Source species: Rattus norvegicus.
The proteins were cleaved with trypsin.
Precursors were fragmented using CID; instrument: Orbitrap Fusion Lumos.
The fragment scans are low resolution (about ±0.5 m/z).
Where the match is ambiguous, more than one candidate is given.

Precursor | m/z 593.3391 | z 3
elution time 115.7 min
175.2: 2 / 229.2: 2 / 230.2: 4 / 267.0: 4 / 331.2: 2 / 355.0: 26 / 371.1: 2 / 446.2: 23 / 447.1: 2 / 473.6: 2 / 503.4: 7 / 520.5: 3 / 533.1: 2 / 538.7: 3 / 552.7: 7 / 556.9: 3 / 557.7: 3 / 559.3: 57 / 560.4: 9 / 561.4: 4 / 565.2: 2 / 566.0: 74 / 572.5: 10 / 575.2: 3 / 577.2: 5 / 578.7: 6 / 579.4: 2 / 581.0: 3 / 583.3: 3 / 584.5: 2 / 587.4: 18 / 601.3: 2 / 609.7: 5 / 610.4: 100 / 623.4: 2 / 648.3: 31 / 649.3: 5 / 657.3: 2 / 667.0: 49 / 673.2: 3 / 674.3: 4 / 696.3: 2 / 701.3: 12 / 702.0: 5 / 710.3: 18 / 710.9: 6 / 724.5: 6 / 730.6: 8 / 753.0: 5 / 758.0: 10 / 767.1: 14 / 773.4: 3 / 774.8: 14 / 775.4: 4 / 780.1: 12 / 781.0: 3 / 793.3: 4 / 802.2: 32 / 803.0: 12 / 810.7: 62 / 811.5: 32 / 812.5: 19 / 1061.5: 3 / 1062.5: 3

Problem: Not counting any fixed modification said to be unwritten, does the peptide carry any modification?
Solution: Yes. To report: a TMT 6/10/11-plex tag on the N-terminus and a TMT 6/10/11-plex tag on K5.

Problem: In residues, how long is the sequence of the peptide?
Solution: 12 residues in total.

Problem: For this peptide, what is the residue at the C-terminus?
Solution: R = arginine.

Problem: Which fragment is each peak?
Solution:
b7(2+): 610.4
y8(2+): 566.0
y5: 559.3
y10(2+) or b8(2+): 667.0
b11(2+): 802.2
b4: 648.3
y4 or b2: 446.2
prec-H2O(3+): 587.4
b9(2+): 710.3
b10(2+): 767.1
b9-H2O(2+): 701.3
b10-H2O(2+): 758.0
y5 isotope: 560.4
b5(2+): 503.4
b6(2+): 552.7
y11(2+): 724.5
b4 isotope: 649.3
y6: 674.3
y7: 773.4
b1: 331.2
y1: 175.2

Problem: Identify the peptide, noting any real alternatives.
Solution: [TMT6plex]-TDSDK[TMT6plex]VDLSIAR [firm]

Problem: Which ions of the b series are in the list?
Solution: b1, b4, b5, b6, b7, b9, b10 and b11.

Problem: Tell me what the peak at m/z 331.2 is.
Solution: At m/z 331.2 the ion is b1, which denotes the first residue (T), charge 1+.

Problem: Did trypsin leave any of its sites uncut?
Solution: Missed cleavage count: 1; located after K5.

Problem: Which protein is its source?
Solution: Fibrinogen beta chain (Fgb, P14480), residues 21 to 32.